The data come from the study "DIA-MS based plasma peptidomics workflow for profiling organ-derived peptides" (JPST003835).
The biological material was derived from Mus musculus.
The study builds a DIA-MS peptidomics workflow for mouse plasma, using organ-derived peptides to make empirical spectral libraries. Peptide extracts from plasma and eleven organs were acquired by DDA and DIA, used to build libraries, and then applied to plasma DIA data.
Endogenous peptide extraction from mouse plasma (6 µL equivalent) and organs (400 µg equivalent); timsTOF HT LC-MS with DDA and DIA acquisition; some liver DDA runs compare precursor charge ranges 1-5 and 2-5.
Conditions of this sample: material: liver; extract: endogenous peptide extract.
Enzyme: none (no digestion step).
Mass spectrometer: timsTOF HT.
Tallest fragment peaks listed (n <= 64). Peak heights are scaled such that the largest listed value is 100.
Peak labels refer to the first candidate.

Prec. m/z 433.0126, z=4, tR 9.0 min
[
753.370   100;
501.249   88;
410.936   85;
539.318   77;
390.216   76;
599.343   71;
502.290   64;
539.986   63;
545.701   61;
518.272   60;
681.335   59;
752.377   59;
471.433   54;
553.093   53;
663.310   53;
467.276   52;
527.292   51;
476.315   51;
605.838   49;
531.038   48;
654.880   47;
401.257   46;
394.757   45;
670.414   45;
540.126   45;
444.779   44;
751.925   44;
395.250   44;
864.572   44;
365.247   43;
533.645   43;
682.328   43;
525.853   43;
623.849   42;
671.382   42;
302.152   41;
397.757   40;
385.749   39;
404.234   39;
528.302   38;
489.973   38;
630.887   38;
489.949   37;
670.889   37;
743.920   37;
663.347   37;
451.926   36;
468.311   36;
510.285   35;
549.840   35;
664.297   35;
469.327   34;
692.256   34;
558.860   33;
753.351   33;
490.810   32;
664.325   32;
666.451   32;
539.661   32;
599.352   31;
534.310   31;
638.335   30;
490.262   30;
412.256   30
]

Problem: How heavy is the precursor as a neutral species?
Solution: The m/z less the proton mass (1.00728), all multiplied by 4, is 1728.021 Da.

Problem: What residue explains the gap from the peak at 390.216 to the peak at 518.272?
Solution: The gap comes to 128.056. The residue that fits is glutamine (Q), residue mass 128.059.

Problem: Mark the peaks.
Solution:
y3+ 390.216
y4-NH3+ 501.249
y4+ 518.272
y13+++ 539.318
y10++ 623.849
y5-H2O+ 663.310
y5-NH3+ 664.297
b11++ 670.414
y5+ 681.335
y12++ 751.925
y6+ 752.377

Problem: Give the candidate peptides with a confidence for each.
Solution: LLQKRLPKAYQTRN, very strong, 99%

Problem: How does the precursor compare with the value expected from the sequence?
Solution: With a calculated m/z of 433.0112, the error comes to +3.1 ppm.